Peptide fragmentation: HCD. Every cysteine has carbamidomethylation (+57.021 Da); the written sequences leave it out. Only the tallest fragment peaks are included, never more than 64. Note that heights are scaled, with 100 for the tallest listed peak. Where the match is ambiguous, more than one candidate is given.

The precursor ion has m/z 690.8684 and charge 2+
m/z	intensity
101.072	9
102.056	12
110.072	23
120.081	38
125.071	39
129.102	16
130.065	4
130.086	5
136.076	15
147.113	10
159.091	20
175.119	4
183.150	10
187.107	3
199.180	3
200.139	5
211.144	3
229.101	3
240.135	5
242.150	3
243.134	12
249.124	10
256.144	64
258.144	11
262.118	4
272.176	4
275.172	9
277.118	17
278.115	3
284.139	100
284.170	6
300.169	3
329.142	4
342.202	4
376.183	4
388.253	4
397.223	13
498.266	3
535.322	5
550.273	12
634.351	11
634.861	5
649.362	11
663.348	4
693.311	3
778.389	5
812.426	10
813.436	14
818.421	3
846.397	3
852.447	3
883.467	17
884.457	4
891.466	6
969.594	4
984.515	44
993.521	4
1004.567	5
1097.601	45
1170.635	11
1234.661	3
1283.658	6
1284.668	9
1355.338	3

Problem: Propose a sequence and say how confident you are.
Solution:
  PWLTAYNFLQK (99%)

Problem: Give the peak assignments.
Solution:
- 101.07: imm(Q)
- 120.08: imm(F)
- 129.10: y1-H2O
- 130.09: y1-NH3
- 136.08: imm(Y)
- 147.11: y1
- 159.09: imm(W)
- 242.15: internal LQ
- 256.14: a2
- 258.14: y2-NH3
- 262.12: internal NF
- 272.18: internal WL-CO
- 275.17: y2
- 278.12: internal YN
- 284.14: b2
- 300.17: internal WL
- 388.25: y3
- 397.22: b3
- 498.27: b4
- 535.32: y4
- 649.36: y5
- 812.43: y6
- 883.47: y7
- 984.52: y8
- 1097.60: y9
- 1283.66: y10
- 1284.67: y10 M+1

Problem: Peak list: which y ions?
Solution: y1, y2, y3, y4, y5, y6, y7, y8, y9 and y10.